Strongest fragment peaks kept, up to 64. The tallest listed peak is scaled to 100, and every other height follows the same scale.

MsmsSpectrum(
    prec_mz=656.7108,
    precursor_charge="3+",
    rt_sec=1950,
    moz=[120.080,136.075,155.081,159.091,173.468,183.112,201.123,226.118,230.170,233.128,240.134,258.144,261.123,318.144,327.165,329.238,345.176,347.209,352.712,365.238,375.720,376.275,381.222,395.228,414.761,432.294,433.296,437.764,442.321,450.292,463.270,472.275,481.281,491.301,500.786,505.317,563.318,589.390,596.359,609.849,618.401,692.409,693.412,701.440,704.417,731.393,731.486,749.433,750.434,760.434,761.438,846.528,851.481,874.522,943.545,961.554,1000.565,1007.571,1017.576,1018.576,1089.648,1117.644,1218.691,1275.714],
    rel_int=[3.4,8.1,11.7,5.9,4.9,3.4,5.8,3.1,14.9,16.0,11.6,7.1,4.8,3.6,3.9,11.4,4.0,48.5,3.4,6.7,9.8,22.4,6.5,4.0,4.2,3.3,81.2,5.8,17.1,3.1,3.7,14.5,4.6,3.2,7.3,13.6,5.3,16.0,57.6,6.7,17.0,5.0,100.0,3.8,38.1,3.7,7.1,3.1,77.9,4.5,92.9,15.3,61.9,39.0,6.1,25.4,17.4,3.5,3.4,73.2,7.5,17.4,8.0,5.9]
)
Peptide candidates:
* [TMT6plex]-VLFDGLSGVTGPYGK[TMT6plex] (prob. 0.99)
Modified residues: a TMT 6/10/11-plex tag on the N-terminus and a TMT 6/10/11-plex tag on K15 | Molecular formula: C86[13C]8H148N18[15N]2O25 | Calculated monoisotopic mass: 1967.1134 Da | Intensity explained: 85% | Bond coverage: 14 of 14 | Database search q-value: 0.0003 | Protein match: Phosphoglucomutase (CTHT_0010310, G0S0K2) | Species: Chaetomium thermophilum | Precursor neutral mass: 1967.111 Da
Annotated peaks:
* 120.08 = imm. F
* 136.08 = imm. Y
* 155.08 = internal-GP
* 183.11 = internal-LS-H2O
* 201.12 = internal-LS
* 230.17 = intact tag
* 233.13 = internal-PY-CO
* 240.13 = internal-GLS-H2O
* 258.14 = internal-GLS
* 261.12 = internal-PY
* 318.14 = internal-GPY
* 329.24 = b1
* 345.18 = internal-SGVT
* 347.21 = y4++
* 375.72 = y5++
* 376.28 = y1
* 433.30 = y2
* 442.32 = b2
* 589.39 = b3
* 596.36 = y3
* 693.41 = y4
* 704.42 = b4
* 750.43 = y5
* 761.44 = b5
* 846.53 = a6
* 851.48 = y6
* 874.52 = b6
* 943.55 = b7-H2O
* 961.55 = b7
* 1000.57 = b8-H2O
* 1007.57 = y8
* 1018.58 = b8
* 1089.65 = a9
* 1117.64 = b9
* 1218.69 = b10
* 1275.71 = b11

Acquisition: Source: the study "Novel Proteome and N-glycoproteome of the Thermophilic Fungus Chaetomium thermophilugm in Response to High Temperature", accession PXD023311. The sample material stems from Thermochaetoides thermophila. Sample conditions: strain: CGMCC 3.17990; material: mycelium; medium: CCM medium; time: 3 days growth; temperature: 30, 50 and 55 °C mixed in one TMT set; fraction: 4. The digesting enzyme was trypsin. For these measurements the instrument was Q Exactive Plus and fragmentation was done by HCD.